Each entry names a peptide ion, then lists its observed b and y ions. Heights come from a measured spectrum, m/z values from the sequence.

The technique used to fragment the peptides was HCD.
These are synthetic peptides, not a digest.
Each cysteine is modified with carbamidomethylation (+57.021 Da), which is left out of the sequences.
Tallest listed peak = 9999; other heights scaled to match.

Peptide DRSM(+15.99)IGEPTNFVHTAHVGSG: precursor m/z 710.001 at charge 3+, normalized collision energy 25
163.07 <1250> y2 | 220.09 <751> y3 | 310.15 <753> b5^2 | 319.16 <2737> y4
338.66 <801> b6^2 | 383.19 <3652> y8^2 | 403.18 <817> b7^2 | 432.72 <709> y9^2
451.71 <480> b8^2 | 456.22 <1332> y5 | 502.23 <1440> b9^2 | 506.25 <1003> y10^2
527.26 <1645> y6 | 563.28 <1379> y11^2 | 619.29 <1993> b5 | 628.30 <3371> y7
632.78 <4858> b11^2 | 662.33 <5126> y13^2 | 676.31 <898> b6 | 682.32 <2439> b12^2
750.85 <2553> b13^2 | 755.36 <782> y15^2 | 765.36 <8061> y8 | 801.37 <1233> b14^2
805.35 <7704> b7 | 836.89 <2505> b15^2 | 864.43 <2942> y9 | 905.42 <9999> b16^2
1011.50 <1077> y10 | 1117.49 <2384> b10 | 1125.54 <838> y11 | 1264.56 <852> b11

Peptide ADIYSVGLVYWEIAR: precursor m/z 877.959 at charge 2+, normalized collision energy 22
175.12 <312> y1 | 246.16 <695> y2 | 300.16 <1899> b3 | 359.24 <643> y3
463.22 <630> b4 | 488.28 <1103> y4 | 550.25 <1005> b5 | 649.32 <1114> b6
674.36 <1545> y5 | 706.34 <672> b7 | 728.39 <1096> y12^2 | 784.93 <245> y13^2
819.42 <1576> b8 | 837.43 <5102> y6 | 918.49 <1535> b9 | 936.49 <4360> y7
1049.58 <1866> y8 | 1081.56 <244> b10 | 1106.60 <9999> y9 | 1205.67 <2551> y10
1267.64 <241> b11 | 1292.70 <3088> y11 | 1396.68 <247> b12 | 1455.76 <833> y12

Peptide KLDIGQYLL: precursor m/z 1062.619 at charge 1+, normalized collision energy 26
470.30 <1412> b4 | 655.38 <2478> b6 | 706.41 <1050> y6 | 818.44 <5732> b7
931.52 <9999> b8

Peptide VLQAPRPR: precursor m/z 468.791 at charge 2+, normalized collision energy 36
175.12 <2661> y1 | 213.16 <3650> b2 | 263.17 <2646> y4^2 | 272.17 <3532> y2
298.68 <2115> y5^2 | 341.22 <2881> b3 | 362.71 <5556> y6^2 | 412.26 <601> b4
419.26 <9999> y7^2 | 428.27 <144> y3 | 509.31 <1490> b5 | 525.33 <6171> y4
596.36 <5346> y5 | 724.42 <7172> y6 | 762.46 <420> b7 | 837.51 <1907> y7

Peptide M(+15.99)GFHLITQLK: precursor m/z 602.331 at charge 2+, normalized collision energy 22
147.11 <6933> y1 | 205.06 <1584> b2 | 260.20 <3574> y2 | 352.13 <6562> b3
388.26 <1390> y3 | 472.74 <4199> b8^2 | 489.19 <4404> b4 | 489.30 <5234> y4
500.30 <2112> y8^2 | 529.28 <1203> b9^2 | 715.36 <3476> b6 | 715.47 <4538> y6
852.53 <8490> y7 | 944.47 <5961> b8 | 1057.55 <9999> b9

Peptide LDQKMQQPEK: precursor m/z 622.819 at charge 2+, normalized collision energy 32
147.11 <3388> y1 | 229.12 <2042> b2 | 357.18 <1588> b3 | 373.21 <9999> y3
444.73 <975> y7^2 | 485.27 <944> b4 | 501.27 <1075> y4 | 508.76 <4265> y8^2
566.28 <4758> y9^2 | 616.31 <1305> b5 | 629.33 <1695> y5 | 744.37 <757> b6
760.37 <7475> y6 | 872.43 <2514> b7 | 888.46 <4853> y7 | 1016.52 <1485> y8
1098.52 <989> b9 | 1131.55 <999> y9

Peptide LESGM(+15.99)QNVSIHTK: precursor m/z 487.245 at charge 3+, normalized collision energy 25
147.11 <897> y1 | 243.13 <4526> b2 | 248.16 <764> y2 | 342.71 <387> y6^2
385.22 <885> y3 | 463.76 <247> y8^2 | 498.30 <602> y4 | 534.22 <491> b5
537.27 <882> y9^2 | 565.78 <980> y10^2 | 585.34 <5029> y5 | 609.30 <9999> y11^2
673.82 <3459> y12^2 | 684.40 <1368> y6 | 776.32 <617> b7 | 798.45 <619> y7
926.51 <385> y8

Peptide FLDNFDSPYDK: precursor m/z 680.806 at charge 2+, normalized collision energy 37
147.11 <3227> y1 | 261.16 <1534> b2 | 262.14 <4836> y2 | 425.20 <2556> y3
522.26 <9999> y4 | 609.29 <5512> y5 | 724.31 <1932> y6 | 871.38 <2649> y7
985.43 <1388> y8 | 1100.45 <3664> y9

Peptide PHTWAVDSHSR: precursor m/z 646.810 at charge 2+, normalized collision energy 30
175.12 <895> y1 | 235.12 <9999> b2 | 336.17 <776> b3 | 486.24 <2075> y4
598.28 <1841> y10^2 | 601.27 <304> y5 | 700.34 <941> y6 | 771.37 <1625> y7
957.45 <2861> y8 | 1058.50 <5302> y9